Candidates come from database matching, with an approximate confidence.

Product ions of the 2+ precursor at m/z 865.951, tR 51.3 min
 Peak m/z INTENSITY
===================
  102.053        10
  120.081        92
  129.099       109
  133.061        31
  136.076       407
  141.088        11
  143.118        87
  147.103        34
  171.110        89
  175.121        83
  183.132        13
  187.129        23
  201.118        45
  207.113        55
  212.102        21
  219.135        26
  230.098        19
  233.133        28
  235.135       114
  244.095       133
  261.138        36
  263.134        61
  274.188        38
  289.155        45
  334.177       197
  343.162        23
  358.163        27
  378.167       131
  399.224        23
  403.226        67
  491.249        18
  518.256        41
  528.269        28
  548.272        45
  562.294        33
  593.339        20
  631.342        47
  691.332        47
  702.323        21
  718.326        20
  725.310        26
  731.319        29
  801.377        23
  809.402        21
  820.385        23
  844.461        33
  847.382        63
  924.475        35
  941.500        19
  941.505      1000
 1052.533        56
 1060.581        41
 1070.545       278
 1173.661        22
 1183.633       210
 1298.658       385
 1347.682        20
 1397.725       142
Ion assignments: [(175.121, "y1 +R"), (274.188, "y2 +V"), (403.226, "y3 +E"), (518.256, "y4 +D"), (631.342, "y5 +I"), (844.461, "y7 +NV"), (941.505, "y8 +P"), (1070.545, "y9 +E"), (1183.633, "y10 +L"), (1298.658, "y11 +D"), (1397.725, "y12 +V"), (171.110, "b2 +AV"), (334.177, "b3 +Y"), (548.272, "b5 +VD"), (924.475, "y8-NH3"), (1052.533, "y9-H2O"), (143.118, "a2"), (212.102, "internal PN"), (358.163, "internal DLE"), (378.167, "internal YVD"), (491.249, "internal YVDL"), (136.076, "Y immonium")]
First choice: AVYVDLEPNVIDEVR 99%
Modified residues: none
Formula: C77H123N19O26
Calculated monoisotopic mass: 1729.8887 Da
Stretches of unproven order: A1-V2, N9-V10

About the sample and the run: Proteolytic enzyme: trypsin.